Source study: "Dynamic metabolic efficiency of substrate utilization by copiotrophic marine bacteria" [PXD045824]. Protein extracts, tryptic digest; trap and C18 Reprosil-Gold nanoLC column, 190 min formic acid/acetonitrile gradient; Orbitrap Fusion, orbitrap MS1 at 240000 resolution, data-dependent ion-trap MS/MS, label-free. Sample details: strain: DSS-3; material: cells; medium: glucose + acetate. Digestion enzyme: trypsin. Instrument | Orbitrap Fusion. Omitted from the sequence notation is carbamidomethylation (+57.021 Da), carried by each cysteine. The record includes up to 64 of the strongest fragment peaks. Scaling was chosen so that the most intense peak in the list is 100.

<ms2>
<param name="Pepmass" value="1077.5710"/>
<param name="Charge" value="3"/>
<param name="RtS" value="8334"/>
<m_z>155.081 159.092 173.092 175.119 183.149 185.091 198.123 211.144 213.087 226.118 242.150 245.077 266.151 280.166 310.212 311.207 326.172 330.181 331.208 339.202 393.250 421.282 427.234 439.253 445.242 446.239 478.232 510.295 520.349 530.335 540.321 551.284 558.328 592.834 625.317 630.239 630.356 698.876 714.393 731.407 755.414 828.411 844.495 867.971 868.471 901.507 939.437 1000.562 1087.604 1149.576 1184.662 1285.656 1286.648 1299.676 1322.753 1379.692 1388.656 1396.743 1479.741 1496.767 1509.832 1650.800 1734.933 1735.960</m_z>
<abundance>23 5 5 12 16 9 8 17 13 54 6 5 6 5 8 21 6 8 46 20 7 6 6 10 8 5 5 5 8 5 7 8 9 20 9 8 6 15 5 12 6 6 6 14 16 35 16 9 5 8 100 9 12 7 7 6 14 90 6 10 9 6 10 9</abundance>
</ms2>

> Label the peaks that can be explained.
y(1) 175.119, y(3) 331.208, y(4) 446.239, y(5)(2+) 280.166, y(6) 630.356, y(7) 731.407, y(8) 844.495, y(9) 901.507, y(10) 1000.562, y(11) 1087.604, y(12) 1184.662, y(12)(2+) 592.834, y(13) 1299.676, y(14) 1396.743, y(14)(2+) 698.876, y(15) 1509.832, y(15)(2+) 755.414, y(18) 1734.933, y(18)(2+) 867.971, b(4) 445.242, b(5) 558.328, b(14) 1496.767, y(14)-NH3 1379.692, b(3)-H2O 330.181, b(4)-H2O 427.234, b(5)-H2O 540.321, b(14)-NH3 1479.741, a(5) 530.335, internal PG 155.081, internal TA 173.092, internal LP-CO 183.149, internal PS 185.091, internal QP-CO 198.123, internal LP 211.144, internal PD 213.087, internal QP 226.118, internal GAL 242.150, internal DE 245.077, internal PLV 310.212, internal LPD 326.172, internal PGAL 339.202, internal LPLP 421.282, internal PLVE 439.253, internal PLVEA 510.295, internal PLPLV 520.349, internal PGALPD 551.284, internal PLVEAD 625.317, y(18)(2+) iso1 868.471

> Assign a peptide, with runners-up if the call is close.
FSLPLPLVEADEGQPGALPDPSVGITALDGVR
Confidence in the match: confident, 99%

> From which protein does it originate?
histidine kinase (SPO2361, Q5LQX2, Ruegeria pomeroyi), residues 566 to 597.

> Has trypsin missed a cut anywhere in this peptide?
Missed sites: 0.